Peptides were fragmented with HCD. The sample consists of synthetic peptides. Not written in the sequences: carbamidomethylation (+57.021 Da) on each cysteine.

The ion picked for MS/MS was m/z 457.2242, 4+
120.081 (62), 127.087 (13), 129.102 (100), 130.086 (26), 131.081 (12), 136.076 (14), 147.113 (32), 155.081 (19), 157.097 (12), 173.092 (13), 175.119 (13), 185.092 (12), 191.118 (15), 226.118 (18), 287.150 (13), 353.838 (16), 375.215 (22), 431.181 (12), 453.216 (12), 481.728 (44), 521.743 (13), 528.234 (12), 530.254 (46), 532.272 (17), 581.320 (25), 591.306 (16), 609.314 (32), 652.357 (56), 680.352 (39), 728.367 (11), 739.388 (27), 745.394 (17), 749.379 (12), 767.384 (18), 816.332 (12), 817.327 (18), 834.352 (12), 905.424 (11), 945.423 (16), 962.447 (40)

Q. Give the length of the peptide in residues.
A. 17 residues.

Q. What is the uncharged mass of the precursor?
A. 1824.868 Da, calculated as (m/z − 1.00728) × 4.

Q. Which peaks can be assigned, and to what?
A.
Imm-F: 120.081
PG-CO internal: 127.087
y1-H2O: 129.102
y1-NH3: 130.086
y2++: 131.081
y1: 147.113
PG internal: 155.081
SP-CO internal: 157.097
SP internal: 185.092
a2: 191.118
y10+++: 353.838
b3: 375.215
GCGR internal: 431.181
y8++: 453.216
y9++: 481.728
y10-NH3++: 521.743
PGCGR internal: 528.234
y10++: 530.254
y5: 532.272
a5: 581.320
b5-H2O: 591.306
b5: 609.314
a6: 652.357
b6: 680.352
y7-NH3: 728.367
a7: 739.388
y7: 745.394
b7-H2O: 749.379
b7: 767.384
y8: 905.424
y9-NH3: 945.423
y9: 962.447

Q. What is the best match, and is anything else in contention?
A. AFRFSASPGCGRPSSNK, 99%

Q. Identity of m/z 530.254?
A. The ion at m/z 530.254 is y10++, corresponding to the last 10 residues (PGCGRPSSNK), charge 2+.

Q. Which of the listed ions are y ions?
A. y1, y2, y5, y7, y8, y9 and y10.

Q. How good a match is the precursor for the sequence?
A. The calculated value is m/z 457.2245, and the resulting error is -0.7 ppm.

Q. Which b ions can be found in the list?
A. b3, b5, b6 and b7.